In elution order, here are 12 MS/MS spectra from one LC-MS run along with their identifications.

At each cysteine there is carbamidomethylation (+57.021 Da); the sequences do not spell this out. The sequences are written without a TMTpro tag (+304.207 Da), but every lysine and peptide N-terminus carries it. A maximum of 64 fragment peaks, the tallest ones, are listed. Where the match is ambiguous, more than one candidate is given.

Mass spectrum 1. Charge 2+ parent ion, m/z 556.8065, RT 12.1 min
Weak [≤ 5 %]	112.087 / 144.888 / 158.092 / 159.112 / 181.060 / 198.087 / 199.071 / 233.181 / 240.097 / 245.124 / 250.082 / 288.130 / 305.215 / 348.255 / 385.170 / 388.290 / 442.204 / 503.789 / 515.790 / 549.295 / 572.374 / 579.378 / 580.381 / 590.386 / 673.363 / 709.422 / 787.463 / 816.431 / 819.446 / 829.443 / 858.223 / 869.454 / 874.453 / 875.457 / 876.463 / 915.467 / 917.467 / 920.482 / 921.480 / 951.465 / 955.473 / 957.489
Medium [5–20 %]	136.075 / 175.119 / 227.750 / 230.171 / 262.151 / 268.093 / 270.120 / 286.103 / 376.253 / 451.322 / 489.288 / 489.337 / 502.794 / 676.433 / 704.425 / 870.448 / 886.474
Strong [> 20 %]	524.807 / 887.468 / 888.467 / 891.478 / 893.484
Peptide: ALTNM(ox)SR [90%]
Mods: oxidation on M5
Calculated monoisotopic mass: 1111.5980 Da
Protein: Polymerase delta-interacting protein 3 (POLDIP3, Q9BY77)
Organism: Homo sapiens
Order not shown by the fragments: none
Fragment annotation: 112.087 -> Imm-R-17 | 158.092 -> y(1)-17 | 175.119 -> y(1) | 245.124 -> y(2)-17 | 262.151 -> y(2) | 305.215 -> cleaved tag | 348.255 -> a(1) | 376.253 -> b(1) | 489.337 -> b(2) | 524.807 -> p-64^2 | 572.374 -> b(3)-18 | 590.386 -> b(3) | 673.363 -> y(6)-64 | 676.433 -> a(4) | 704.425 -> b(4) | 787.463 -> b(5)-64 | 920.482 -> b(6)-18 | 921.480 -> b(6)-17

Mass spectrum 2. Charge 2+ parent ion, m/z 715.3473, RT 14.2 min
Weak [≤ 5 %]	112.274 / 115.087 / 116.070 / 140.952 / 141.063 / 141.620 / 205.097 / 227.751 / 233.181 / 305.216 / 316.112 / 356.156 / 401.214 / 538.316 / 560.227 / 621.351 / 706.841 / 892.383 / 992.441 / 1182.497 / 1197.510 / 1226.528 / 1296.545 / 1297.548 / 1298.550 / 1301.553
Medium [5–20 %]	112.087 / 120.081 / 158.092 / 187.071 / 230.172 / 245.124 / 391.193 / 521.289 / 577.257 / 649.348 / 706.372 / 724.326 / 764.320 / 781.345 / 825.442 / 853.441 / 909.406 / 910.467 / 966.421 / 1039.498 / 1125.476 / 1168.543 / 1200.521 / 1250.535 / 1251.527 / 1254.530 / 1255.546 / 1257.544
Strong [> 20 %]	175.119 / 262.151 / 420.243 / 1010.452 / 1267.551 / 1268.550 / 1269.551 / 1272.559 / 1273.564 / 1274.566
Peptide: DTQGFGEESR [99%]
Mods: only the fixed ones
Calculated monoisotopic mass: 1428.6806 Da
Protein: Small integral membrane protein 7 (SMIM7, Q9BQ49)
Organism: Homo sapiens
Order not shown by the fragments: none
Fragment annotation: 112.087 -> Imm-R-17 | 120.081 -> Imm-F | 158.092 -> y(1)-17 | 175.119 -> y(1) | 187.071 -> internal-GE | 205.097 -> internal-GF | 245.124 -> y(2)-17 | 262.151 -> y(2) | 305.216 -> cleaved tag | 316.112 -> internal-GEE | 391.193 -> y(3) | 420.243 -> b(1) | 521.289 -> b(2) | 560.227 -> y(5)-17 | 577.257 -> y(5) | 621.351 -> a(3) | 649.348 -> b(3) | 706.372 -> b(4) | 706.841 -> p-17^2 | 724.326 -> y(6) | 764.320 -> y(7)-17 | 781.345 -> y(7) | 825.442 -> a(5) | 853.441 -> b(5) | 892.383 -> y(8)-17 | 909.406 -> y(8) | 910.467 -> b(6) | 992.441 -> y(9)-18 | 1010.452 -> y(9) | 1039.498 -> b(7) | 1168.543 -> b(8)

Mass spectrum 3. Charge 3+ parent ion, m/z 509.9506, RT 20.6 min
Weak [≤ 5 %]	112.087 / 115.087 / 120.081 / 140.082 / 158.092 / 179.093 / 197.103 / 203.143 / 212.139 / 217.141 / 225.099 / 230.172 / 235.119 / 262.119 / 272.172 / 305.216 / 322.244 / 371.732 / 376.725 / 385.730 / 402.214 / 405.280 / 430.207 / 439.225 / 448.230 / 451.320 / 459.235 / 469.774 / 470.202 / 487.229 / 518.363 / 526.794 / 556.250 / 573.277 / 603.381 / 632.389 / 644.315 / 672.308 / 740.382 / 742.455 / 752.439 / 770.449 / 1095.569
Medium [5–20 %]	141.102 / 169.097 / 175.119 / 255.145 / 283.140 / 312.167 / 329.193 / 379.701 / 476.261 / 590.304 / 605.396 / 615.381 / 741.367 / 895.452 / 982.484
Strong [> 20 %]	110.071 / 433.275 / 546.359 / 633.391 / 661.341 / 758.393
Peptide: QLSHPANFGPR [99%]
Mods: only the fixed ones
Calculated monoisotopic mass: 1526.8279 Da
Protein: Small ribosomal subunit protein mS25 (MRPS25, P82663)
Organism: Homo sapiens
Order not shown by the fragments: none
Fragment annotation: 110.071 -> Imm-H | 112.087 -> Imm-R-17 | 120.081 -> Imm-F | 141.102 -> internal-PA-28 | 158.092 -> y(1)-17 | 169.097 -> internal-PA | 175.119 -> y(1) | 197.103 -> internal-SH-28 | 225.099 -> internal-SH | 235.119 -> internal-HP | 255.145 -> y(2)-17 | 262.119 -> internal-NF | 272.172 -> y(2) | 283.140 -> internal-PAN | 305.216 -> cleaved tag | 312.167 -> y(3)-17 | 329.193 -> y(3) | 376.725 -> b(4)-18^2 | 379.701 -> y(7)^2 | 385.730 -> b(4)^2 | 405.280 -> a(1) | 430.207 -> internal-PANF | 433.275 -> b(1) | 448.230 -> y(8)^2 | 459.235 -> y(4)-17 | 469.774 -> b(6)^2 | 476.261 -> y(4) | 487.229 -> internal-PANFG | 518.363 -> a(2) | 526.794 -> b(7)^2 | 546.359 -> b(2) | 573.277 -> y(5)-17 | 590.304 -> y(5) | 605.396 -> a(3) | 615.381 -> b(3)-18 | 633.391 -> b(3) | 644.315 -> y(6)-17 | 661.341 -> y(6) | 741.367 -> y(7)-17 | 742.455 -> a(4) | 752.439 -> b(4)-18 | 758.393 -> y(7) | 770.449 -> b(4) | 895.452 -> y(8) | 982.484 -> y(9) | 1095.569 -> y(10)

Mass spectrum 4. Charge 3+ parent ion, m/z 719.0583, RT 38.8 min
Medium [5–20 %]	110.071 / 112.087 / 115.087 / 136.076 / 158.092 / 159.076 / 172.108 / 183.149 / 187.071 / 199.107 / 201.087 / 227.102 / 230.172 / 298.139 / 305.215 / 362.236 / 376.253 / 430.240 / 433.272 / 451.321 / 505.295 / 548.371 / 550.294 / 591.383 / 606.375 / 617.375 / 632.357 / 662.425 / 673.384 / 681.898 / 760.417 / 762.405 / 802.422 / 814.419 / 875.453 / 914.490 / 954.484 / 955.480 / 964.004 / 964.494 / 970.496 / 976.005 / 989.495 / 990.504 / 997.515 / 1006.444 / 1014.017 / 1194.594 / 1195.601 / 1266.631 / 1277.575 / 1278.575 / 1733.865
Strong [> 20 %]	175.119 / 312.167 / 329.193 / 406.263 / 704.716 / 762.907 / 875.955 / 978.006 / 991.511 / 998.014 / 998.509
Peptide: TPEAGLAGRPSPWTTPGR [90%]
Mods: only the fixed ones
Calculated monoisotopic mass: 2154.1506 Da
Protein: Filamin-binding LIM protein 1 (FBLIM1, Q8WUP2)
Organism: Homo sapiens
Order not shown by the fragments: P2-E3, A4-G5, L6-R9, P10-S11, P12-T14, P16-G17
Fragment annotation: 112.087 -> Imm-R-17 | 158.092 -> y(1)-17 | 175.119 -> y(1) | 298.139 -> internal-PEA | 305.215 -> cleaved tag | 312.167 -> y(3)-17 | 329.193 -> y(3) | 406.263 -> b(1) | 430.240 -> y(4) | 632.357 -> b(3) | 760.417 -> b(5) | 762.405 -> y(15)^2 | 814.419 -> y(7) | 875.453 -> y(17)^2 | 998.509 -> y(9) | 1194.594 -> y(11)-17 | 1195.601 -> y(11)-17 M+1

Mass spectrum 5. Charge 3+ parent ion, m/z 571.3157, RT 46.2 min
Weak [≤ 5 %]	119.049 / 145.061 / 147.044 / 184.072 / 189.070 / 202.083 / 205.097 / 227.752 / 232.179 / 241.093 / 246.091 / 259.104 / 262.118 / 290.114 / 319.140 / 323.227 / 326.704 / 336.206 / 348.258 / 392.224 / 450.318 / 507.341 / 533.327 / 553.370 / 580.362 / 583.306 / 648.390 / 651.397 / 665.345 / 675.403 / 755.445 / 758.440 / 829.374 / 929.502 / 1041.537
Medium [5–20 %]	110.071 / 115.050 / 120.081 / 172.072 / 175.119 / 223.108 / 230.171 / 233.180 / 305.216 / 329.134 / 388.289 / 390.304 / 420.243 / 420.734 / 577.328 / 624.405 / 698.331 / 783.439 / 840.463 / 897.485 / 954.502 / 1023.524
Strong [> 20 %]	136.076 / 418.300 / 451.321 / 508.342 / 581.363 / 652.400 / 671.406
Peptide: IYAMGGGSYGK [99%]
Mods: only the fixed ones
Calculated monoisotopic mass: 1710.9260 Da
Protein: Gigaxonin (GAN, Q9H2C0)
Organism: Homo sapiens
Order not shown by the fragments: none
Fragment annotation: 115.050 -> internal-GG | 136.076 -> Imm-Y | 145.061 -> internal-GS | 172.072 -> internal-GGG | 184.072 -> internal-GGS-18 | 189.070 -> internal-MG | 202.083 -> internal-GGS | 246.091 -> internal-MGG | 259.104 -> internal-GGGS | 305.216 -> cleaved tag | 336.206 -> y(3)^2 | 390.304 -> a(1) | 418.300 -> b(1) | 451.321 -> y(1) | 508.342 -> y(2) | 553.370 -> a(2) | 581.363 -> b(2) | 624.405 -> a(3) | 652.400 -> b(3) | 671.406 -> y(3) | 755.445 -> a(4) | 758.440 -> y(4) | 783.439 -> b(4) | 840.463 -> b(5) | 897.485 -> b(6) | 929.502 -> y(7) | 954.502 -> b(7) | 1023.524 -> b(8)-18 | 1041.537 -> b(8)

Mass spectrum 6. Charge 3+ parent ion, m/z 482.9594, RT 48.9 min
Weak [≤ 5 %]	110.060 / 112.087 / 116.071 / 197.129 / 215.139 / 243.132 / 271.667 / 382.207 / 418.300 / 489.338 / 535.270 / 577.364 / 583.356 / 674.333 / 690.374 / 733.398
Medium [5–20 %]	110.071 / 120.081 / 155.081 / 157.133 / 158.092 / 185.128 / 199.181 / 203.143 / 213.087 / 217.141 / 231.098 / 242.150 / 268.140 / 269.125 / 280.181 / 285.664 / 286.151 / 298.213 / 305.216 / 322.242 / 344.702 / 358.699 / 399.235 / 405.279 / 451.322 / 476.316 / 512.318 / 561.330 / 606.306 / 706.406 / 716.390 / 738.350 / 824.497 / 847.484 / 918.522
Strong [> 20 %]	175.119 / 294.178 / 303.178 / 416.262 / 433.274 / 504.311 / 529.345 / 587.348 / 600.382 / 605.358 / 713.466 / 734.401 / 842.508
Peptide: QATELALLQR [99%]
Mods: only the fixed ones
Calculated monoisotopic mass: 1445.8527 Da
Protein: Rho guanine nucleotide exchange factor 2 (ARHGEF2, Q92974)
Organism: Homo sapiens
Order not shown by the fragments: none
Fragment annotation: 112.087 -> Imm-R-17 | 157.133 -> internal-LA-28 | 158.092 -> y(1)-17 | 175.119 -> y(1) | 185.128 -> internal-LA | 213.087 -> internal-TE-18 | 215.139 -> internal-EL-28 | 231.098 -> internal-TE | 242.150 -> internal-LQ | 243.132 -> internal-EL | 286.151 -> y(2)-17 | 298.213 -> internal-LAL | 303.178 -> y(2) | 305.216 -> cleaved tag | 399.235 -> y(3)-17 | 405.279 -> a(1) | 416.262 -> y(3) | 433.274 -> b(1) | 476.316 -> a(2) | 504.311 -> b(2) | 512.318 -> y(4)-17 | 529.345 -> y(4) | 577.364 -> a(3) | 583.356 -> y(5)-17 | 587.348 -> b(3)-18 | 600.382 -> y(5) | 605.358 -> b(3) | 706.406 -> a(4) | 713.466 -> y(6) | 716.390 -> b(4)-18 | 734.401 -> b(4) | 824.497 -> y(7)-18 | 842.508 -> y(7) | 847.484 -> b(5) | 918.522 -> b(6)

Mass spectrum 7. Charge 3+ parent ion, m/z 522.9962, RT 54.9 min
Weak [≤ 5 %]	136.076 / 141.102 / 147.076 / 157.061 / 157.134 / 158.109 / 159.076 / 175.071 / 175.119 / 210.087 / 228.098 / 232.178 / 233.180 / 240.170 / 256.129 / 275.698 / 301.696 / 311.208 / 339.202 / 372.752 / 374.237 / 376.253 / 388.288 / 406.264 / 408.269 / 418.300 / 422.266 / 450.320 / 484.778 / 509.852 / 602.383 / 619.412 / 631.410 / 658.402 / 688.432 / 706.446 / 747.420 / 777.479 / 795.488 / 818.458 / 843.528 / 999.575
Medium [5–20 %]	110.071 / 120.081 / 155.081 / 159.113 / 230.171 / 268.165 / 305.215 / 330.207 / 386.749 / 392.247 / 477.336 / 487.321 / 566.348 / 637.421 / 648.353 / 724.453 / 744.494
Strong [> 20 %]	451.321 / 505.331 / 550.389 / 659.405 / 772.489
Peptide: SLPGLASSVK [99%]
Mods: only the fixed ones
Calculated monoisotopic mass: 1565.9638 Da
Protein: Probable ATP-dependent RNA helicase DDX28 (DDX28, Q9NUL7)
Organism: Homo sapiens
Order not shown by the fragments: none
Fragment annotation: 147.076 -> internal-SS-28 | 155.081 -> internal-PG | 157.061 -> internal-SS-18 | 159.076 -> internal-AS | 175.071 -> internal-SS | 268.165 -> internal-LPG | 275.698 -> y(2)^2 | 305.215 -> cleaved tag | 339.202 -> internal-PGLA | 392.247 -> b(1) | 451.321 -> y(1) | 477.336 -> a(2) | 487.321 -> b(2)-18 | 505.331 -> b(2) | 550.389 -> y(2) | 602.383 -> b(3) | 619.412 -> y(3)-18 | 631.410 -> a(4) | 637.421 -> y(3) | 659.405 -> b(4) | 706.446 -> y(4)-18 | 724.453 -> y(4) | 744.494 -> a(5) | 772.489 -> b(5) | 777.479 -> y(5)-18 | 795.488 -> y(5) | 843.528 -> b(6) | 999.575 -> b(8)-18

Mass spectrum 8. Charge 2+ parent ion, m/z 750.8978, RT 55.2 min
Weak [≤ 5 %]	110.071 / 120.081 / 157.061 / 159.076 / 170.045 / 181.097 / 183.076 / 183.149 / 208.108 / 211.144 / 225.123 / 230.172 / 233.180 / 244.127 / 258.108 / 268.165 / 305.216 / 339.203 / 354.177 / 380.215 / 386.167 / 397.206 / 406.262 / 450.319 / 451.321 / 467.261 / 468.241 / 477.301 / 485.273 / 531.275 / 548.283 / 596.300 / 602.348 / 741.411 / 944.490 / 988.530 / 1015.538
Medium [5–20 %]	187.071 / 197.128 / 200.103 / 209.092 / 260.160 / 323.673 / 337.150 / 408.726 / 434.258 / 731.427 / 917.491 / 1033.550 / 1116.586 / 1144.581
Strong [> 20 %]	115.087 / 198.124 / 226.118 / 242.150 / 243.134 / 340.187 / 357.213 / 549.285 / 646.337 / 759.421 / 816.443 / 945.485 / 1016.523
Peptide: EDPLGEAQPQI [99%]
Mods: only the fixed ones
Calculated monoisotopic mass: 1499.7792 Da
Protein: Inositol polyphosphate 5-phosphatase K (INPP5K, Q9BT40)
Organism: Homo sapiens
Order not shown by the fragments: Q10-I11
Fragment annotation: 159.076 -> internal-GE-28 | 183.149 -> internal-PL-28 | 187.071 -> internal-GE | 198.124 -> internal-QP-28 | 200.103 -> internal-AQ | 211.144 -> internal-PL | 226.118 -> internal-QP | 242.150 -> y(2)-18 | 243.134 -> y(2)-17 | 258.108 -> internal-GEA | 260.160 -> y(2) | 268.165 -> internal-PLG | 305.216 -> cleaved tag | 339.203 -> y(3)-18 | 340.187 -> y(3)-17 | 354.177 -> internal-QPQ | 357.213 -> y(3) | 386.167 -> internal-GEAQ | 397.206 -> internal-PLGE | 406.262 -> a(1) | 434.258 -> b(1) | 467.261 -> y(4)-18 | 468.241 -> y(4)-17 | 485.273 -> y(4) | 531.275 -> b(2)-18 | 549.285 -> b(2) | 596.300 -> internal-PLGEAQ | 646.337 -> b(3) | 731.427 -> a(4) | 741.411 -> b(4)-18 | 759.421 -> b(4) | 816.443 -> b(5) | 917.491 -> a(6) | 945.485 -> b(6) | 988.530 -> a(7) | 1016.523 -> b(7) | 1116.586 -> a(8) | 1144.581 -> b(8)

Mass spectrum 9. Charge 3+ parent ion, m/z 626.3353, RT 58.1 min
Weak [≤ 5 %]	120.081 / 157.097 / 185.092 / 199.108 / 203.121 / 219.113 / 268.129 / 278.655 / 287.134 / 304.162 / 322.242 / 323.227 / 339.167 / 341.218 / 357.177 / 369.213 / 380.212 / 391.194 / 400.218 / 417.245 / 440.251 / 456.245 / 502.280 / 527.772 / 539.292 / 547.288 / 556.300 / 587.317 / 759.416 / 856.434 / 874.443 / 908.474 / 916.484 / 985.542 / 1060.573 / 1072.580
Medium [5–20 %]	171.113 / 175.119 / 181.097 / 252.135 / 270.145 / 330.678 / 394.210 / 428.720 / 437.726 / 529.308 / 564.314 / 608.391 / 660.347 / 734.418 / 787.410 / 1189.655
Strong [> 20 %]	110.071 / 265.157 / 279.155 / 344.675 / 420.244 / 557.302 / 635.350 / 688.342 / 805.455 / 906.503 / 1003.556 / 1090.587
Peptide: DHMVSPTAVAFLER [99%]
Mods: only the fixed ones
Calculated monoisotopic mass: 1875.9838 Da
Protein: Syntaxin-10 (STX10, O60499)
Organism: Homo sapiens
Order not shown by the fragments: none
Fragment annotation: 110.071 -> Imm-H | 120.081 -> Imm-F | 157.097 -> internal-SP-28 | 171.113 -> internal-AV | 175.119 -> y(1) | 181.097 -> internal-PT-18 | 185.092 -> internal-SP | 199.108 -> internal-PT | 219.113 -> internal-AF | 270.145 -> b(2)-18^2 | 279.155 -> b(2)^2 | 287.134 -> y(2)-17 | 304.162 -> y(2) | 344.675 -> b(3)^2 | 357.177 -> internal-SPTA | 369.213 -> internal-PTAV | 394.210 -> b(4)^2 | 400.218 -> y(3)-17 | 417.245 -> y(3) | 420.244 -> b(1) | 428.720 -> b(5)-18^2 | 437.726 -> b(5)^2 | 440.251 -> internal-PTAVA | 502.280 -> y(9)^2 | 527.772 -> b(7)-18^2 | 529.308 -> a(2) | 539.292 -> b(2)-18 | 547.288 -> y(4)-17 | 557.302 -> b(2) | 564.314 -> y(4) | 587.317 -> internal-PTAVAF | 635.350 -> y(5) | 660.347 -> a(3) | 688.342 -> b(3) | 734.418 -> y(6) | 759.416 -> a(4) | 787.410 -> b(4) | 805.455 -> y(7) | 856.434 -> b(5)-18 | 874.443 -> b(5) | 906.503 -> y(8) | 985.542 -> y(9)-18 | 1003.556 -> y(9) | 1072.580 -> y(10)-18 | 1090.587 -> y(10) | 1189.655 -> y(11)

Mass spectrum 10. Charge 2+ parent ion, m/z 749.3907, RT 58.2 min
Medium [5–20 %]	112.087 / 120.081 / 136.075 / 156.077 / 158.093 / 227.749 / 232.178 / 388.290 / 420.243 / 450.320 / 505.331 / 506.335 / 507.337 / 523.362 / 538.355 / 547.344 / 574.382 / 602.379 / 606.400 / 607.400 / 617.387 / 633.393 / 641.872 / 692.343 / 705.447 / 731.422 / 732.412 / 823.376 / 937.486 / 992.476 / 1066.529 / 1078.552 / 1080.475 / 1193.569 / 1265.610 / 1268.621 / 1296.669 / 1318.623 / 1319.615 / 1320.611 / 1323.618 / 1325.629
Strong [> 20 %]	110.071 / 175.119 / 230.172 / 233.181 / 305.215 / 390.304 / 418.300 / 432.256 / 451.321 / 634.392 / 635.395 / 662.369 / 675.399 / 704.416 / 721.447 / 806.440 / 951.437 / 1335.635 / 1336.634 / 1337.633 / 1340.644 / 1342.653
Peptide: LEQMMEASVR [99%]
Mods: only the fixed ones
Calculated monoisotopic mass: 1496.7652 Da
Protein: Intermembrane lipid transfer protein VPS13C (VPS13C, Q709C8)
Organism: Homo sapiens
Order not shown by the fragments: A7-V9
Fragment annotation: 112.087 -> Imm-R-17 | 158.093 -> y(1)-17 | 175.119 -> y(1) | 305.215 -> cleaved tag | 390.304 -> a(1) | 418.300 -> b(1) | 432.256 -> y(4) | 547.344 -> b(2) | 675.399 -> b(3) | 692.343 -> y(6) | 806.440 -> b(4) | 823.376 -> y(7) | 937.486 -> b(5) | 951.437 -> y(8) | 1066.529 -> b(6) | 1080.475 -> y(9)

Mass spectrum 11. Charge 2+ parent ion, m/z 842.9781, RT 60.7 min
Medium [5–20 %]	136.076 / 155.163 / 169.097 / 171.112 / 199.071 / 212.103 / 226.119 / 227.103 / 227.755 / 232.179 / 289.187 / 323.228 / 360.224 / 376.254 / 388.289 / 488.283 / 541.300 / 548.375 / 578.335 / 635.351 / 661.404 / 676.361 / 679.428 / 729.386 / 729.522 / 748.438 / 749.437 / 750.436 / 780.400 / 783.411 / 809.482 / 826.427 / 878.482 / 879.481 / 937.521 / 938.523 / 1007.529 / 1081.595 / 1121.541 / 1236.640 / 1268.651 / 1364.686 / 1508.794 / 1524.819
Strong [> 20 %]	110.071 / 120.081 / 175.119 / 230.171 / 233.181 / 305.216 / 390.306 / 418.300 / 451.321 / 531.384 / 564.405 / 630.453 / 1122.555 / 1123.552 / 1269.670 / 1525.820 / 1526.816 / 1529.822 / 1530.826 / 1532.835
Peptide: ICGLEEDLK [99%]
Mods: only the fixed ones
Calculated monoisotopic mass: 1683.9363 Da
Protein: Rho-associated protein kinase 2 (ROCK2, O75116)
Organism: Homo sapiens
Order not shown by the fragments: none
Fragment annotation: 305.216 -> cleaved tag | 390.306 -> a(1) | 418.300 -> b(1) | 451.321 -> y(1) | 564.405 -> y(2) | 578.335 -> b(2) | 635.351 -> b(3) | 679.428 -> y(3) | 748.438 -> b(4) | 937.521 -> y(5) | 1121.541 -> b(7)

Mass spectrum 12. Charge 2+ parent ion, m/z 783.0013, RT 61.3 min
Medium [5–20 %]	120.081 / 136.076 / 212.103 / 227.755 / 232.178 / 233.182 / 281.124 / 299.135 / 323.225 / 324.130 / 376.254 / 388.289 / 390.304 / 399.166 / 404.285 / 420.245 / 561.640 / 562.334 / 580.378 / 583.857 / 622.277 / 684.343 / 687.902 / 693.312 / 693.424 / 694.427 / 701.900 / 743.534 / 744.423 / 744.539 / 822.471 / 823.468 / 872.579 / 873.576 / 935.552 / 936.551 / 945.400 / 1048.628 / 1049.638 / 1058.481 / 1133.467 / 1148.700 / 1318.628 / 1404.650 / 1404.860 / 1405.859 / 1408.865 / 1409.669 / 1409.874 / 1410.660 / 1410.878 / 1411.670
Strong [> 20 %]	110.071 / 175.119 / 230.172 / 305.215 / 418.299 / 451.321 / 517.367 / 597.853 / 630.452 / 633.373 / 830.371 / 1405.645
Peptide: LVLLENQK [99%]
Mods: only the fixed ones
Calculated monoisotopic mass: 1563.9845 Da
Protein: Peregrin (BRPF1, P55201)
Organism: Homo sapiens
Order not shown by the fragments: N6-Q7
Fragment annotation: 305.215 -> cleaved tag | 390.304 -> a(1) | 418.299 -> b(1) | 451.321 -> y(1) | 517.367 -> b(2) | 630.452 -> b(3) | 693.424 -> y(3) | 743.534 -> b(4) | 822.471 -> y(4) | 872.579 -> b(5) | 935.552 -> y(5) | 936.551 -> y(5) M+1 | 1048.628 -> y(6)

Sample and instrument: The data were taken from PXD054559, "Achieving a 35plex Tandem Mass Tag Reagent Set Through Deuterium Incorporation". The analysed material came from Homo sapiens. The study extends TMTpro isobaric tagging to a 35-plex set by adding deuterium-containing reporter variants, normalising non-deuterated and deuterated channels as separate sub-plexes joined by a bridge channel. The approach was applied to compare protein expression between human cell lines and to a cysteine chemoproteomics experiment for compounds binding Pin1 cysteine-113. The proteins were cleaved with trypsin. Dissociation method: HCD.